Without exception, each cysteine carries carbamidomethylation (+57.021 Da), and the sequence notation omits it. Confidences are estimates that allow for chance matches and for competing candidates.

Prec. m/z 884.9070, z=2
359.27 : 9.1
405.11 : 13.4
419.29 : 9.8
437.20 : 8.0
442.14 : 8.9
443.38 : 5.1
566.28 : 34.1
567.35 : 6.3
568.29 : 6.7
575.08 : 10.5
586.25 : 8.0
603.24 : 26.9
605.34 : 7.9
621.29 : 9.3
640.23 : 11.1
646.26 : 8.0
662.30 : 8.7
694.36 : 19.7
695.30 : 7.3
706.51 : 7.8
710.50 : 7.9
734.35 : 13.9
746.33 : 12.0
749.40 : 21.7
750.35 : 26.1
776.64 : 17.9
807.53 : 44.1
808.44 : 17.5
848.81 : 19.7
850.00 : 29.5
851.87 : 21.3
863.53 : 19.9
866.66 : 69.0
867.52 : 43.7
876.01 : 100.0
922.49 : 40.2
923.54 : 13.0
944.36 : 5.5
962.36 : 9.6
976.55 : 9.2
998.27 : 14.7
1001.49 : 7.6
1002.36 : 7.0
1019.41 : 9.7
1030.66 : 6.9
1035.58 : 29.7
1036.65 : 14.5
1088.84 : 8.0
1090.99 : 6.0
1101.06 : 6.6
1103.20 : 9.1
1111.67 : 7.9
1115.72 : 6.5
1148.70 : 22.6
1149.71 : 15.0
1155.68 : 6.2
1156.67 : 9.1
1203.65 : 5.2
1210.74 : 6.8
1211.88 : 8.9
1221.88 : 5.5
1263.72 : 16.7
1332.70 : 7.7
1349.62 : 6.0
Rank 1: ESCEDILDLKEFDR - 99%
PTMs: only the fixed ones
Chemical formula: C74H117N19O29S
Cleavages seen: 8 of 13
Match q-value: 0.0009
Protein: Regulator of Ty1 transposition protein 102 (RTT102, P53330)
Protein's organism: Saccharomyces cerevisiae
Neutral mass: 1767.799 Da
Order not shown by the fragments: E1-E4, F12-R14
Annotation:
419.29: y3-H2O
437.20: y3
566.28: y4
567.35: y4 isotope
575.08: y9++
603.24: b5-H2O
621.29: b5
694.36: y5
695.30: y5 isotope
734.35: b6
807.53: y6
808.44: y6 isotope
876.01: p-H2O++
922.49: y7
923.54: y7 isotope
944.36: b8-H2O
962.36: b8
1035.58: y8
1036.65: y8 isotope
1148.70: y9
1149.71: y9 isotope
1203.65: b10
1263.72: y10
1332.70: b11

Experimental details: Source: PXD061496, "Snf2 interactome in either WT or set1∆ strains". Source organism: Saccharomyces cerevisiae. Experimental condition: material: Snf2-GFP affinity purification; extract: GFP nanobody pull-down, in-gel trypsin digest. enzyme=trypsin. Instrument of acquisition: Orbitrap Fusion. Low-resolution MS/MS; allow 0.5 m/z on fragment masses.